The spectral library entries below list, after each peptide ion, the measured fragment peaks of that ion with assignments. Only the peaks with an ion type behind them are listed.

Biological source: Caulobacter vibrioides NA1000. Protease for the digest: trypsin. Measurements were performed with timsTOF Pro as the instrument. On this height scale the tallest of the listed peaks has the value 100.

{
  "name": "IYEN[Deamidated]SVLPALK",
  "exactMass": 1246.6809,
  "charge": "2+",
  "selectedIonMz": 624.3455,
  "mz": [249.158,332.110,428.284,541.378,842.502,953.537,954.527,971.539,1134.589],
  "intensity": [52,9,67,16,65,11,10,100,15],
  "label": ["a2","internal EN[Deamidated]S","y4","y5","y8","y9-H2O","y9-NH3","y9","y10"]
}
Match confidence: probable, 95%

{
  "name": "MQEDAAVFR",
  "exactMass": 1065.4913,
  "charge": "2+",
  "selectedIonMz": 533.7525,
  "mz": [243.080,260.107,305.159,322.186,389.148,421.253,492.291,504.175,525.238,525.744,563.328,678.356,789.384,807.398,917.446,918.433,935.462],
  "intensity": [3,15,3,12,4,8,20,2,7,9,28,47,9,100,46,24,31],
  "label": ["b2-NH3","b2","y2-NH3","y2","b3","y3","y4","b4","prec-NH3++","prec-NH3++ iso1","y5","y6","y7-H2O","y7","y8-H2O","y8-NH3","y8"]
}
Match confidence: confident, 99%